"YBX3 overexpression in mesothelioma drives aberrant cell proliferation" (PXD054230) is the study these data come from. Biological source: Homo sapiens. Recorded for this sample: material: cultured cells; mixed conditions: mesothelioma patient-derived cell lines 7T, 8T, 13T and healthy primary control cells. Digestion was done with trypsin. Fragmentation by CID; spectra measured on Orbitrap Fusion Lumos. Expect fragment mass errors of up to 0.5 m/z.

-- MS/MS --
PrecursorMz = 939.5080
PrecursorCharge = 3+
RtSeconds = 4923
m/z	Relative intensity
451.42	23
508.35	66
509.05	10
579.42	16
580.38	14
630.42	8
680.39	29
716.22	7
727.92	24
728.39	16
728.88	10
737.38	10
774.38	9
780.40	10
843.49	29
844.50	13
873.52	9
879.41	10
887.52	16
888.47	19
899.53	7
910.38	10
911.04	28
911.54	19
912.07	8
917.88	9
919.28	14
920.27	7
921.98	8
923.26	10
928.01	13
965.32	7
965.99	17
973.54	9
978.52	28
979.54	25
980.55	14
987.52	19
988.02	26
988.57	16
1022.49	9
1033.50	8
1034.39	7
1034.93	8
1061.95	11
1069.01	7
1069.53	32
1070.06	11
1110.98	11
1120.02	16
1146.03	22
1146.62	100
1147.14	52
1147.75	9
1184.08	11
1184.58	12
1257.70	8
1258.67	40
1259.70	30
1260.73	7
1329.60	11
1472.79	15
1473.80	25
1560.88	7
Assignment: (tmtpro)-IQAEQVDAVTLSGEDIYTAGK(tmtpro), high
Chemical formula: C111[13C]14H204N26[15N]4O42
Share of listed intensity explained: 38%
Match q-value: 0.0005
Source protein: Melanotransferrin (MELTF, P08582)
Protein positions: 410-430
Organism: Homo sapiens
Residues whose order the peaks leave open: I1-V6, D7-V9, T10-L11, G13-E14, D15-I16
Fragment ions: y1 (451.42); y2 (508.35); y3 (579.42); y4 (680.39); b11-H2O(2+) (727.92); b11(2+) (737.38); b12(2+) or y12(2+) (780.40); y5 (843.49); y5+i (844.50); b14(2+) (873.52); b15-H2O(2+) (921.98); b6 (973.54); b16-H2O(2+) (978.52); b16(2+) (987.52); b17(2+) (1069.53); b20(2+) (1184.08); y9 (1257.70); b9 (1258.67); b9+i (1259.70); b11 (1472.79)